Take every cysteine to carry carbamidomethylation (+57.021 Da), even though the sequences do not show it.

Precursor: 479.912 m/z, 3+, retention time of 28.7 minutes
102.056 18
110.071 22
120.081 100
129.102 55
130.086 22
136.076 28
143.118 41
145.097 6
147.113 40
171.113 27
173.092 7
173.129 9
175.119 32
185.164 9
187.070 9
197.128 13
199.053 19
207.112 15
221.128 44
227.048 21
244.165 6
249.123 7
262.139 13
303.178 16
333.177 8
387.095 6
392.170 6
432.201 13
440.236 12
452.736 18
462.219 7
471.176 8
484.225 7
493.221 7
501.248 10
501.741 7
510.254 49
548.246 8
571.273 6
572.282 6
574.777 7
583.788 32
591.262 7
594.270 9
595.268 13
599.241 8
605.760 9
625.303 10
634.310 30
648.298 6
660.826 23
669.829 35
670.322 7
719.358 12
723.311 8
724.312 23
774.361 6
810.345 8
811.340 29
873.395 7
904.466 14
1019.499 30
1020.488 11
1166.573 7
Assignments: 102.056 imm. E, 120.081 imm. F, 129.102 y1-H2O+, 130.086 y1-NH3+, 143.118 a2+, 145.097 int(AT-CO), 147.113 y1+, 171.113 b2+, 173.092 int(AT), 187.070 int(EG), 221.128 int(TF-CO), 244.165 a3+, 249.123 int(TF), 333.177 y3+, 452.736 y8++, 462.219 y4+, 501.248 y9-H2O++, 501.741 y9-NH3++, 510.254 y9++, 574.777 y10-H2O++, 583.788 y10++, 591.262 y5+, 625.303 y11-H2O++, 634.310 y11++, 660.826 y12-H2O++, 669.829 y12++, 904.466 y8+, 1019.499 y9+, 1166.573 y10+
Sequence: VATFN[+0.9840]GKKEEGEK (confidence 99%)
Modified residues: deamidation on N5 | Formula: C62H100N16O23 | Calculated monoisotopic mass: 1436.7147 Da | Explained intensity: 61% | From protein: Organic anion transporter 3 (Slc22a8, O88909) | Residues: 279-291

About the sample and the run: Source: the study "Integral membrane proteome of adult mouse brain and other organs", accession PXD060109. The sample was prepared from Mus musculus. Recorded for this sample: genotype: wild type; material: kidney; extract: integral membrane fraction (carbonate-extracted); time: adult. The proteins underwent trypsin digestion.